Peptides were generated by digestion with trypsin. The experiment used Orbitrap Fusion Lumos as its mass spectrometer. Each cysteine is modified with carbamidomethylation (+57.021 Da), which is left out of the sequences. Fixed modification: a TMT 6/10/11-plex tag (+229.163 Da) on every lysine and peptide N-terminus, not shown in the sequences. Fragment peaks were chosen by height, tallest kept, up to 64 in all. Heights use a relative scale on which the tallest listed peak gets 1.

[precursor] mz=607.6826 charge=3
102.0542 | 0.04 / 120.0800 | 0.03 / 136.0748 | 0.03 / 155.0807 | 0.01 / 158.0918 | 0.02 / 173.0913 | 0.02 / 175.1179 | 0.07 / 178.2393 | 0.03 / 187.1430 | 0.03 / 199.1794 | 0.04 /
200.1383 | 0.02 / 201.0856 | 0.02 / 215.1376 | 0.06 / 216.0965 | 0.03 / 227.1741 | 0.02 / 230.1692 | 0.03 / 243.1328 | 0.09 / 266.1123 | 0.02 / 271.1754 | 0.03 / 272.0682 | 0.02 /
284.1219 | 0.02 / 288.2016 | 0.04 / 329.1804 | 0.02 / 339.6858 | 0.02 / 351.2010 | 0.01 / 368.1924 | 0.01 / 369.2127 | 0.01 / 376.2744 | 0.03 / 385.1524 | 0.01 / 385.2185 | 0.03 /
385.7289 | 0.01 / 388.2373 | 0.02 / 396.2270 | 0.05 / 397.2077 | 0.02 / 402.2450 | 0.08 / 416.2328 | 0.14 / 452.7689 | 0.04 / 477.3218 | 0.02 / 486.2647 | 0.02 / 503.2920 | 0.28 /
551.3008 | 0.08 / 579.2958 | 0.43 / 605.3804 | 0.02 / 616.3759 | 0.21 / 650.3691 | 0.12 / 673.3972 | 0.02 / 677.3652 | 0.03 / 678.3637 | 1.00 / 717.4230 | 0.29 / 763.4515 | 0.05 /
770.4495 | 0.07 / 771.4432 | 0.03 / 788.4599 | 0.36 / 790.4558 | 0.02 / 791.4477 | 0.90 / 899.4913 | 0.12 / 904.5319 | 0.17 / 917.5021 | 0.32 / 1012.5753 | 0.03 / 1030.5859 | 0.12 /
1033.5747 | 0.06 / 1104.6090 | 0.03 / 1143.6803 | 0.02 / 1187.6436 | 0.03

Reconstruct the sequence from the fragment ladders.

For the precursor at m/z 607.6826 in charge state 3+, the neutral mass is 1820.026 Da.

Reading the y ions from the C-terminus, with water plus a proton (19.018) as the start:
y1 175.1179: +156.1001 = R
y2 288.2016: +113.0837 = L/I
y3 402.2450: +114.0434 = N
y4 503.2920: +101.0470 = T
y5 616.3759: +113.0839 = L/I
y6 717.4230: +101.0471 = T
y7 788.4599: +71.0369 = A
y8 917.5021: +129.0422 = E
y9 1030.5859: +113.0838 = L/I
From the final y ion to the whole peptide (MH+): 790.45 = a gap, not read here

Starting from a proton (1.007), the b series reads from the N-terminus:
b? 416.2328: +415.2255 = possibly W, or A + D, or E + G, after taking off the terminal +229.16
b? 579.2958: +163.0630 = Y
b? 678.3637: +99.0679 = V
b? 791.4477: +113.0840 = L/I
b? 904.5319: +113.0842 = L/I
b? 1033.5747: +129.0428 = E
b? 1104.6090: +71.0343 = A

These singly charged ions give only part of the sequence: (415.2255 Da)YVLLEATLTNLR. Any L could be I.

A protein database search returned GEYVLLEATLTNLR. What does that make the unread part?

415.2255 Da is [+229.1629]-GE, whose residues add up to 415.227.
Whole peptide: calculated 1820.025 Da, measured 1820.026.

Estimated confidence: 99%
Peak identities:
102.0542	imm(E)
136.0748	imm(Y)
155.0807	int AT-H2O
158.0918	y1-NH3+
173.0913	int AT
175.1179	y1+
187.1430	int TL-CO
199.1794	int LL-CO
201.0856	int EA
215.1376	int TL
216.0965	int TN
227.1741	int LL
230.1692	cleaved tag
243.1328	int LE
271.1754	y2-NH3+
288.2016	y2+
329.1804	int LTN
385.2185	y3-NH3+
385.7289	y7-H2O++
388.2373	a2+
402.2450	y3+
416.2328	b2+
486.2647	y4-NH3+
503.2920	y4+
551.3008	a3+
579.2958	b3+
616.3759	y5+
650.3691	a4+
678.3637	b4+
717.4230	y6+
763.4515	a5+
770.4495	y7-H2O+
788.4599	y7+
791.4477	b5+
899.4913	y8-H2O+
904.5319	b6+
917.5021	y8+
1012.5753	y9-H2O+
1030.5859	y9+
1033.5747	b7+
1104.6090	b8+
1187.6436	b9-H2O+